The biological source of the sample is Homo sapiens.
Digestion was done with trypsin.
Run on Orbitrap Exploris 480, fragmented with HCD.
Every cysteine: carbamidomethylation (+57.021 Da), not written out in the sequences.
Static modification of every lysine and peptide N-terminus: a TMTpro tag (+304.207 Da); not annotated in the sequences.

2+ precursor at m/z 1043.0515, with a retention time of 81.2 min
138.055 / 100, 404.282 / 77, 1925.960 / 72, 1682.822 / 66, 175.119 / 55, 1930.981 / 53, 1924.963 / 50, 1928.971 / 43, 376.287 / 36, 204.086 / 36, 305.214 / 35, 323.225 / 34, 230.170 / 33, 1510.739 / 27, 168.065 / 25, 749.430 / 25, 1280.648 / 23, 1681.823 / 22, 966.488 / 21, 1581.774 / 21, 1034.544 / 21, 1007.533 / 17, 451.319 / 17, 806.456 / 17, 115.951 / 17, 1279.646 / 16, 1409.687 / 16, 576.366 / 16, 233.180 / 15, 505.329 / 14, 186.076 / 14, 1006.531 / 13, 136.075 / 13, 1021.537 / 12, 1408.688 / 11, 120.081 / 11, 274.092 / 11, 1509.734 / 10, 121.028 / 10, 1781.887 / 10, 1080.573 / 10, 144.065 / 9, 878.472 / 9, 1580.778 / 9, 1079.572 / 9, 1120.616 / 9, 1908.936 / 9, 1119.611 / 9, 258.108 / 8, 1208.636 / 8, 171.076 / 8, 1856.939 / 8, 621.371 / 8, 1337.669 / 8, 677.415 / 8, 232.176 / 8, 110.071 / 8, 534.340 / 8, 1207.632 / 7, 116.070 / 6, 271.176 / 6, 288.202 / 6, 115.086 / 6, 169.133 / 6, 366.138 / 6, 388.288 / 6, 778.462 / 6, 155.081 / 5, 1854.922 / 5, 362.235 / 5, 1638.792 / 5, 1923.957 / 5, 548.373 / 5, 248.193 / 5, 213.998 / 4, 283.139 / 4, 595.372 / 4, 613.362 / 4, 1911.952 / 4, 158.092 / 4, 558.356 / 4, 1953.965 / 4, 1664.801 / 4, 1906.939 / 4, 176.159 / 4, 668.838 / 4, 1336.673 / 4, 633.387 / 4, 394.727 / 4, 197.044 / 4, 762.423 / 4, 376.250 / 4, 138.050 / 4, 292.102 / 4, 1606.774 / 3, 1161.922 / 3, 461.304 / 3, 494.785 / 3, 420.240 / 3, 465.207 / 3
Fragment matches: imm(F) (120.081) | y_1-NH3 (158.092) | y_1 (175.119) | y_2-NH3 (271.176) | y_2 (288.202) | whole tag (305.214) | a_1 (376.287) | b_1 (404.282) | b_2 (505.329) | y_4 (534.340) | a_3 (548.373) | b_3-H2O (558.356) | b_3 (576.366) | y_5 (621.371) | b_4 (677.415) | y_6 (749.430) | a_5 (778.462) | b_5 (806.456) | y_7 (878.472) | b_6 (966.488) | y_8 (1006.531) | precursor-NH3 2+ (1034.544) | b_7 (1079.572) | b_7 iso1 (1080.573) | y_9 (1119.611) | y_9 iso1 (1120.616) | b_8 (1207.632) | b_8 iso1 (1208.636) | y_10 (1279.646) | y_10 iso1 (1280.648) | b_9 (1336.673) | y_11 (1408.688) | y_11 iso1 (1409.687) | y_12 (1509.734) | y_13 (1580.778) | y_14-NH3 (1664.801) | y_14 (1681.823)
Proposed peptide: VTATECIQEQSFVIR - 99%
Molecular formula: C84[13C]7H150N22[15N]2O29S
Theoretical neutral mass: 2084.0897 Da
Share of listed intensity explained: 39%
Bonds covered: 13 of 14
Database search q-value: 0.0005
From protein: Integrin beta-2 (ITGB2, P05107)
Organism: Homo sapiens